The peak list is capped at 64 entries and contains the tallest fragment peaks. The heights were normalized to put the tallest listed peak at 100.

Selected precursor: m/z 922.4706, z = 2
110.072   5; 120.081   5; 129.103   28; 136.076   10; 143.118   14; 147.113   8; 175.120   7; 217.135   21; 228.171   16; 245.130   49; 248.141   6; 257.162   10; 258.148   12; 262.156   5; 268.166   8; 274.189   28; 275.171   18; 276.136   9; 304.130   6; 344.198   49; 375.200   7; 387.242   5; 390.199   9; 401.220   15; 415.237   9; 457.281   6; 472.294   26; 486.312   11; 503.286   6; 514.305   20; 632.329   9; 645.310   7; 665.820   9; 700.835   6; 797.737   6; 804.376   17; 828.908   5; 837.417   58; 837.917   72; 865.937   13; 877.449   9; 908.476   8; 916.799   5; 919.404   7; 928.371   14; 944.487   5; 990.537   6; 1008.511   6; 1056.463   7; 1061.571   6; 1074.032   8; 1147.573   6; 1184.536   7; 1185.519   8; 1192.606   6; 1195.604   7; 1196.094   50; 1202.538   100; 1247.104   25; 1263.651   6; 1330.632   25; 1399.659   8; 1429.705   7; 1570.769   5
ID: GIPFVKPWDGDELDQK
Posterior probability: 99%
Could also be: none
Modified residues: none
Monoisotopic mass: 1842.9152 Da
Mass error: +6.2 ppm
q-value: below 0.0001
Taxon: Nitratidesulfovibrio vulgaris
Observed mass: 1842.927 Da
Order taken from the database: G1-I2, P7-W8, G10-D11
Assignments: [(147.113, "y1 +K"), (275.171, "y2 +Q"), (390.199, "y3 +D"), (503.286, "y4 +L"), (632.329, "y5 +E"), (804.376, "y7 +GD"), (919.404, "y8 +D"), (1202.538, "y10 +PW"), (1330.632, "y11 +K"), (665.820, "y11^2"), (1429.705, "y12 +V"), (837.417, "y14^2 +PF"), (268.166, "b3 +GIP"), (415.237, "b4 +F"), (514.305, "b5 +V"), (129.103, "y1-H2O"), (257.162, "y2-H2O"), (258.148, "y2-NH3"), (1184.536, "y10-H2O"), (1185.519, "y10-NH3"), (828.908, "y14-NH3^2"), (143.118, "a2"), (387.242, "a4"), (486.312, "a5"), (344.198, "internal PFV"), (472.294, "internal PFVK"), (120.081, "immonium F"), (837.917, "y14^2 13C")]
Probably co-isolated: GTYMQAMAISTTMGPGVK (2+), giving y5 457.281, y9 877.449, y10 990.537, y11 1061.571, y12 1192.606, y13 1263.651

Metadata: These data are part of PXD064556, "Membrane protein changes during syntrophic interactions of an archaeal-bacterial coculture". The study covers Nitratidesulfovibrio vulgaris str. Hildenborough and Methanococcus maripaludis S2. Experimental condition: material: whole cells; medium: CCMA medium, anaerobic, 37 °C; time: stationary phase. Cleaved with trypsin. Instrument and fragmentation method: Orbitrap Exploris 480, HCD.